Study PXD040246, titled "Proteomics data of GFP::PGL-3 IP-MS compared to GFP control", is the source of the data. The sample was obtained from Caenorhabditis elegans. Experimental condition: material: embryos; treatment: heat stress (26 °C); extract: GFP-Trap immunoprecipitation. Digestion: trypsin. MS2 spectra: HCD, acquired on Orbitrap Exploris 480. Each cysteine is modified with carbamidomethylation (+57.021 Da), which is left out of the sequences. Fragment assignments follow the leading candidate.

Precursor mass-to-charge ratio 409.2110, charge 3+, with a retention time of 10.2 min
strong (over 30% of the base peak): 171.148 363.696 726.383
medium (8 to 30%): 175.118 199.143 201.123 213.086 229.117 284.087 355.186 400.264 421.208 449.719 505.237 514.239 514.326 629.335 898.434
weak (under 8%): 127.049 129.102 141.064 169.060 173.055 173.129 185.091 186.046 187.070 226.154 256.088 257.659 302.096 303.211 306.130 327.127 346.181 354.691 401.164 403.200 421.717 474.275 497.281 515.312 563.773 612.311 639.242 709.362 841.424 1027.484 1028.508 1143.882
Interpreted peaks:
y6++ 363.696
a2 171.148
y6 726.383
y9-H2O++ 505.237
y3 400.264
b2 199.143
y8++ 449.719
y1 175.118
y9++ 514.239
y8 898.434
y5 629.335
int(DP) 213.086
int(EGD-H2O) 284.087
int(VE) 229.117
int(VE-CO) 201.123
y7++ 421.208
y6-NH3++ 355.186
int(EG-H2O) 169.060
int(PDN) 327.127
int(EGD) 302.096
int(VEGD) 401.164
y4-NH3 497.281
y10++ 563.773
y9 1027.484
int(PK) 226.154
y4++ 257.659
int(DP-CO) 185.091
y6-H2O++ 354.691
y2 303.211
y5-NH3 612.311
p-H2O+++ 403.200
y6-NH3 709.362
int(GD) 173.055
int(EG) 187.070
Assignment: VVEGDPDNPKR (prob. 99%)
PTMs: none | Calculated mass: 1224.6099 Da | Precursor error: +1.1 ppm | Share of listed intensity explained: 90% | Stretches of unproven order: none